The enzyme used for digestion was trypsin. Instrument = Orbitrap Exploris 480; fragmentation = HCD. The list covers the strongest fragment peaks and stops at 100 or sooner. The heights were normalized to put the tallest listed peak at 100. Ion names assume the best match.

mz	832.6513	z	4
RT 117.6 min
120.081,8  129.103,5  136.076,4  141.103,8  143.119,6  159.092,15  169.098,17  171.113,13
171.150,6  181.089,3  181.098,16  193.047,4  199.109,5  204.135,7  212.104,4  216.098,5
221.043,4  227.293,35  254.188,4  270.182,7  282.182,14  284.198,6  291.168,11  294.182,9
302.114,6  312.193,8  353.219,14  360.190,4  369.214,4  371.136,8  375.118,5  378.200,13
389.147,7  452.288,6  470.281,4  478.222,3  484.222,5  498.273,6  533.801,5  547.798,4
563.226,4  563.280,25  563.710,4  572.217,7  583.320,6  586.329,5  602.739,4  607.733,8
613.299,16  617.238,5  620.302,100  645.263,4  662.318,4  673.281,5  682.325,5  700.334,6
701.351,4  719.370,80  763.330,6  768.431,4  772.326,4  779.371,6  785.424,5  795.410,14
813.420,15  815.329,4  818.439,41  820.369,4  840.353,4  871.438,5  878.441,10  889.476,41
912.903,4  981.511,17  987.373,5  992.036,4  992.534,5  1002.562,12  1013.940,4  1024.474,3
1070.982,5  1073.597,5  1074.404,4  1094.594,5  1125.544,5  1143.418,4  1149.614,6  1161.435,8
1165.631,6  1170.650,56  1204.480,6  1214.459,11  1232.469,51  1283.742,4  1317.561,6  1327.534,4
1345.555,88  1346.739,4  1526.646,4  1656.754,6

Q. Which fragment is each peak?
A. 204.135 y2, 291.168 y3, 378.200 y4, 563.280 y6, 620.302 y7, 719.370 y8, 360.190 y8 2+, 818.439 y9, 889.476 y10, 1002.562 y11, 1073.597 y12, 1170.650 y13, 1283.742 y14, 992.036 y20 2+, 221.043 b2, 987.373 b10, 1074.404 b11, 1161.435 b12, 1232.469 b13, 1345.555 b14, 673.281 b14 2+, 772.326 b16 2+, 1656.754 b17, 129.103 y1-H2O, 181.089 y4-NH3 2+, 375.118 b4-H2O, 1143.418 b12-H2O, 572.217 b12-H2O 2+, 1214.459 b13-H2O, 607.733 b13-H2O 2+, 1327.534 b14-H2O, 763.330 b16-H2O 2+, 912.903 b18-H2O 2+, 1013.940 b20-H2O 2+, 193.047 a2, 1204.480 a13, 1317.561 a14, 141.103 int(PA-CO), 143.119 int(LG-CO), 169.098 int(PA), 171.113 int(LG), 181.098 int(PT-H2O), 199.109 int(PT), 216.098 int(QS), 270.182 int(AVV), 282.182 int(ALP), 284.198 int(IAV), 294.182 int(LPT-H2O), 302.114 int(WD), 312.193 int(LPT), 353.219 int(PAIA), 369.214 int(SALP), 371.136 int(WDS-H2O), 389.147 int(WDS), 452.288 int(PAIAV), 498.273 int(PTLW), 613.299 int(PTLWD), 700.334 int(PTLWDS), 159.092 W immonium, 992.534 y20 2+ 13C

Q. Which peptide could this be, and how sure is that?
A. AC(mmts)TALGDHGDSSALPTLWDSLPAIAVVGGQSSGK 99%